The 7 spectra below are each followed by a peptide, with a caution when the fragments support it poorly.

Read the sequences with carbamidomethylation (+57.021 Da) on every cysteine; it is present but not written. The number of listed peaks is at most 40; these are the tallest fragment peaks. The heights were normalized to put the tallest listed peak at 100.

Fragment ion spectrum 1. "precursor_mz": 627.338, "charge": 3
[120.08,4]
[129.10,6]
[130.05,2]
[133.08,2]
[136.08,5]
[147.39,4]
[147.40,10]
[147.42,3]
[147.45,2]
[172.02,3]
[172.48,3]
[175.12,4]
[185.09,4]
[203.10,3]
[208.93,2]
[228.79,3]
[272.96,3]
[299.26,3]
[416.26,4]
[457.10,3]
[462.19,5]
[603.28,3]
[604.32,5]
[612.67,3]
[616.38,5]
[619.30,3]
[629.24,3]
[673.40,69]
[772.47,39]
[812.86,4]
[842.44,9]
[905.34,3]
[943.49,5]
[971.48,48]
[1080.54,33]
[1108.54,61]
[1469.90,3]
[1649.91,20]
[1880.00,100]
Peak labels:
175.12 y1
203.10 a2
416.26 y3
616.38 y5
673.40 y6
772.47 y7
842.44 b7
943.49 a8
971.48 b8
1080.54 a9
1108.54 b9
1649.91 y14
1880.00 precursor
Match: TENVRLEEHVGSLLQR
P(correct): 99%
PTMs: none | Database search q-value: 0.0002 | Stretches of unproven order: T1-E2, N3-E7, S12-L13, L14-Q15

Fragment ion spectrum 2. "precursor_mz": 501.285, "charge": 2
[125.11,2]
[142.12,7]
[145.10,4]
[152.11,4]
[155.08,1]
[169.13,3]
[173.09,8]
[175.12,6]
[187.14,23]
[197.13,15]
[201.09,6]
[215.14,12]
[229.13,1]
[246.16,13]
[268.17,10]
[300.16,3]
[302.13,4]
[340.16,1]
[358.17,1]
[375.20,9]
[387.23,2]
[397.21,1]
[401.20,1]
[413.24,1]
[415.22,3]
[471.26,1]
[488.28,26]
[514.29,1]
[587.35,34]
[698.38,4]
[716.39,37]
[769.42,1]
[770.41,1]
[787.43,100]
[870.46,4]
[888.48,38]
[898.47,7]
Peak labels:
145.10 int. TA-CO
155.08 int. TA-H2O
173.09 int. TA
175.12 y1
187.14 a2
197.13 b2-H2O
201.09 int. AE
215.14 b2
229.13 y2-NH3
246.16 y2
268.17 b3-H2O
300.16 int. AEV
302.13 int. TAE
358.17 y3-NH3
375.20 y3
387.23 a4
397.21 b4-H2O
401.20 int. TAEV
413.24 int. AEVI
415.22 b4
471.26 y4-NH3
488.28 y4
514.29 b5
587.35 y5
698.38 y6-H2O
716.39 y6
769.42 y7-H2O
770.41 y7-NH3
787.43 y7
870.46 y8-H2O
888.48 y8
Match: LTAEVIEAR
P(correct): 99%
PTMs: none | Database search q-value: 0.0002 | Stretches of unproven order: none

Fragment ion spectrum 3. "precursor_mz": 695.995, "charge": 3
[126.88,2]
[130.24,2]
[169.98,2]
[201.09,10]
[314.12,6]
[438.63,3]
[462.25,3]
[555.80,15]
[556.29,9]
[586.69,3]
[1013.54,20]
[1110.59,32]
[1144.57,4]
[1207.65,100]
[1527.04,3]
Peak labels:
201.09 b2
314.12 b3-H2O
555.80 y10++
1013.54 y9
1110.59 y10
1207.65 y11
Match: EAMANSGSMPPPAENKGELR
P(correct): 60%

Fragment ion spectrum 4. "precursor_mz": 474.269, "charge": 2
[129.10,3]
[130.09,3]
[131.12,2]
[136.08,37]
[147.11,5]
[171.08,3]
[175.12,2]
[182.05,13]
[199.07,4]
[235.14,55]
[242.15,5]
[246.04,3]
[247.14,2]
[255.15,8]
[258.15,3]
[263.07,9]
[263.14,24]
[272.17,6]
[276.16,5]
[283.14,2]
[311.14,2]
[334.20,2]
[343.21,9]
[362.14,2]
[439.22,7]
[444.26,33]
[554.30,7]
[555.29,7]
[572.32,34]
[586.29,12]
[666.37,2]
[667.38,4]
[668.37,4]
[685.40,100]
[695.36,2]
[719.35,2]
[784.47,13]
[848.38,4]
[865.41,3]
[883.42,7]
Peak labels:
136.08 Y immonium
175.12 y1
235.14 a2
242.15 int. LQ
255.15 y2-NH3
263.14 b2
272.17 y2
334.20 y6-H2O++
343.21 y3
444.26 y4
554.30 y5-H2O
555.29 y5-NH3
572.32 y5
667.38 y6-H2O
668.37 y6-NH3
685.40 y6
784.47 y7
Match: YVLQTAPR
P(correct): 99%
PTMs: none | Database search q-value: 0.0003 | Stretches of unproven order: none

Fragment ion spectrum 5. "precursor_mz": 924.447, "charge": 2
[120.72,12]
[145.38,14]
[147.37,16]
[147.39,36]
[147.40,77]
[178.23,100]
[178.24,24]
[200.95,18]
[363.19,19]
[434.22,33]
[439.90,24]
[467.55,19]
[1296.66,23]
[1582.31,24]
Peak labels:
363.19 y3
434.22 y4
1296.66 y11
Match: (-17.03)-QSPQQQNIQEHIATDK
P(correct): 60%

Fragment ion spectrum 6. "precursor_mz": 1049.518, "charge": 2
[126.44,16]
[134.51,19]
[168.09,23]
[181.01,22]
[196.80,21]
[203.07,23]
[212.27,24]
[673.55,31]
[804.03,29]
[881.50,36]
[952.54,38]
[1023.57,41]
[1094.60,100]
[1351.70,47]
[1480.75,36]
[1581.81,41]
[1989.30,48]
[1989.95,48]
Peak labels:
881.50 y7
952.54 y8
1023.57 y9
1094.60 y10
1351.70 y12
1480.75 y13
1581.81 y14
Match: FAPNSTEQEAAAYMLSVIR
P(correct): 90%
PTMs: none | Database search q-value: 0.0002 | Stretches of unproven order: F1-S5, Q8-E9, Y13-R19

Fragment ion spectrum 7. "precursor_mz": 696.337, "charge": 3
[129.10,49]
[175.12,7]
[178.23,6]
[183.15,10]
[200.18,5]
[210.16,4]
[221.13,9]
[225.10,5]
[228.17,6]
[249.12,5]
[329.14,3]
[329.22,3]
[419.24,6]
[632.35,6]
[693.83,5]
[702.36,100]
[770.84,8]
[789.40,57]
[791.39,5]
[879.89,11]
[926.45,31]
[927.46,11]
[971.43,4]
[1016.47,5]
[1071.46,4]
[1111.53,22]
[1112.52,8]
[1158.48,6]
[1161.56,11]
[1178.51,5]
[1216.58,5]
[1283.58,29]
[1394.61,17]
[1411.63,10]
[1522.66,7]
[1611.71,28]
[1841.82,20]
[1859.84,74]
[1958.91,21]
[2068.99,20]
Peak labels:
175.12 y1
200.18 a2
210.16 b2-H2O
221.13 int. TF-CO
225.10 int. HS
228.17 b2
249.12 int. TF
329.22 b3
419.24 y3
702.36 y6
770.84 y14++
789.40 y7
879.89 y16++
926.45 y8
971.43 y18-NH3++
1016.47 b10-NH3
1111.53 y10
1161.56 b11
1283.58 y12
1394.61 y13-NH3
1411.63 y13
1611.71 y15
1841.82 y17-H2O
1859.84 y17
1958.91 y18
Match: KVTFAEQGDGQHSPGEMLR
P(correct): 99%
PTMs: none | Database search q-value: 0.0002 | Stretches of unproven order: G8-D9, G10-Q11, P14-E16, M17-L18

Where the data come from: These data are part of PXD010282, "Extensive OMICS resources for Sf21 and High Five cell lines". Species listed for the study: Spodoptera frugiperda and Trichoplusia ni. The digesting enzyme was trypsin. Multiply charged fragments may be listed at their singly charged m/z, since the data were charge-deconvoluted.